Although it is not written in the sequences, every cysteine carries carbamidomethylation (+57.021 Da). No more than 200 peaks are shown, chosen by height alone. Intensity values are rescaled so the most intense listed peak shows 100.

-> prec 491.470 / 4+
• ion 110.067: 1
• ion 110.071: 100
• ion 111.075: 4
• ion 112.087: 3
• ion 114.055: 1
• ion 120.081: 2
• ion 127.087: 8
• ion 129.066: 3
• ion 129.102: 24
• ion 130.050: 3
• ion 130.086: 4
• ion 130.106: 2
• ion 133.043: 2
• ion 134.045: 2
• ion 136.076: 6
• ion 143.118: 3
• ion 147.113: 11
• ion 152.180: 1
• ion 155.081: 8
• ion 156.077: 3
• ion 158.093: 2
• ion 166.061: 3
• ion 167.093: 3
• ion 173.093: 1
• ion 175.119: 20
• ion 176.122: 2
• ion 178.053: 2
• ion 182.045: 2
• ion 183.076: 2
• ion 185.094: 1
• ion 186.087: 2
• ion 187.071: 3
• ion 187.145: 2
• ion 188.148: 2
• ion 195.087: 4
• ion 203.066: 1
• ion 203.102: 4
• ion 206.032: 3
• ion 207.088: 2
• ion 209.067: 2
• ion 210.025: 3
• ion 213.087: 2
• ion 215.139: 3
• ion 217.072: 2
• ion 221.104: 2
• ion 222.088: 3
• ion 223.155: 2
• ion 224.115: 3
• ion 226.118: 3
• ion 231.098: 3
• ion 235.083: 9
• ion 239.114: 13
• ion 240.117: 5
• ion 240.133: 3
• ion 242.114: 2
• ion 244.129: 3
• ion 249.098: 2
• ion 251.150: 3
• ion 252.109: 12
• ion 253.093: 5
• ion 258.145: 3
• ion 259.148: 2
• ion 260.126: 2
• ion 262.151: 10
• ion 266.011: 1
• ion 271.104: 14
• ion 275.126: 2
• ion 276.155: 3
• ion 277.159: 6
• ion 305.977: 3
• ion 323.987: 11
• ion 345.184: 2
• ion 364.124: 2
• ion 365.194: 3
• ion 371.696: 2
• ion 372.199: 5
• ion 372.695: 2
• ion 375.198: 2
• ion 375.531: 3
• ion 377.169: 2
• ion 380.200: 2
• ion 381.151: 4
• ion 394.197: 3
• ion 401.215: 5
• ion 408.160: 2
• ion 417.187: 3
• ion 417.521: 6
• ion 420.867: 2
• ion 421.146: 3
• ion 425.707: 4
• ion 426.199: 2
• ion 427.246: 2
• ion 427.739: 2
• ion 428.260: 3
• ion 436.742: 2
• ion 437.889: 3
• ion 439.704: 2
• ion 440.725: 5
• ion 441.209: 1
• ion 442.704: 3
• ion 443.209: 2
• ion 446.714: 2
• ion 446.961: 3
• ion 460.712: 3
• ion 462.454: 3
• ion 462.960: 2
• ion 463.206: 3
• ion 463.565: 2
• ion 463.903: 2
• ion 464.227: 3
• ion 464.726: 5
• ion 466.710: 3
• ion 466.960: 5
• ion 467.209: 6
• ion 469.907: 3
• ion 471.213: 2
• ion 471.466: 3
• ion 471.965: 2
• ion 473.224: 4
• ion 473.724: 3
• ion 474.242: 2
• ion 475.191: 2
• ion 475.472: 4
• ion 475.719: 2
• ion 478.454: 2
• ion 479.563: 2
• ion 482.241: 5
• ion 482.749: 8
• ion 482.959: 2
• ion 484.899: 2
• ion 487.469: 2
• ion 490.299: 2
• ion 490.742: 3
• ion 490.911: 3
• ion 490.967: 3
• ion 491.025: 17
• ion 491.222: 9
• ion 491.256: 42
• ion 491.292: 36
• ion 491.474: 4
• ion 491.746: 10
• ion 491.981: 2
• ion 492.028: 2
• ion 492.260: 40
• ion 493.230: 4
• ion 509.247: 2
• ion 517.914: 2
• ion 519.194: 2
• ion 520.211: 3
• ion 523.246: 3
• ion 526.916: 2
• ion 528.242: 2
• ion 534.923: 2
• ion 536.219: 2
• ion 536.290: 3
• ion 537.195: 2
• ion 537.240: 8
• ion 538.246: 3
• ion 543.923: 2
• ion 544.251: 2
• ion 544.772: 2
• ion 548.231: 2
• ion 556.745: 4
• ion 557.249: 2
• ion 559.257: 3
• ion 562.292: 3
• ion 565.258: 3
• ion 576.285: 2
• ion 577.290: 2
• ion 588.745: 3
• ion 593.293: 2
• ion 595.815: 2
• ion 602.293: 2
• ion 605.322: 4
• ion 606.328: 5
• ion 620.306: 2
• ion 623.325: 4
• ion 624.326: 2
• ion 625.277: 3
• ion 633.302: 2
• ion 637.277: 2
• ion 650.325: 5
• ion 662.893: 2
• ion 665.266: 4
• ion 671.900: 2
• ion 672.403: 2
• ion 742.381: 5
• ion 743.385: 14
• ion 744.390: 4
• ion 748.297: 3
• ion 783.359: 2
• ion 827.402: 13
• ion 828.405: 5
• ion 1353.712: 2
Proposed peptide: NHEGVLHLNHM(ox)EQHHD - secure
Chemical formula: C81H119N29O27S; Monoisotopic mass: 1961.8551 Da; Explained intensity: 26%; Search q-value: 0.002; Measured neutral mass: 1961.851 Da; Order not fixed by the main ion series: G4-V5, L8-N9
Ion assignments:
  110.071 immonium H
  111.075 immonium H iso1
  134.045 y1
  224.115 a2
  235.083 b2-NH3
  252.109 b2
  253.093 y2-H2O
  271.104 y2
  364.124 b3-NH3
  365.194 internal-HLN
  381.151 b3
  394.197 b7^2
  408.160 y3
  421.146 b4-NH3
  462.960 y15^4
  463.206 y15^4 iso1
  475.191 y7^2
  475.472 p-CH4SO^4
  475.719 p-CH4SO^4 iso1
  491.474 p^4
  509.247 a5
  519.194 y4-NH3
  520.211 b5-NH3
  528.242 y13^3
  536.219 y4
  537.240 b5
  538.246 b5 iso1
  556.745 y9-CH4SO^2
  557.249 y9-CH4SO^2 iso1
  576.285 b10^2
  588.745 y9^2
  633.302 b6-NH3
  650.325 b6
  665.266 y5
  748.297 y6-CH4SO
  783.359 y13-NH3^2

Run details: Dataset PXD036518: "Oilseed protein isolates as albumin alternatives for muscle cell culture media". The sample: organism: Brassica napus; material: rapeseed protein isolate; extract: alkaline extraction, acid precipitation, soluble at pH 7.2, ultrafiltration 3 kDa. The digesting enzyme was trypsin. How were the spectra acquired? On Orbitrap Exploris 480, using HCD.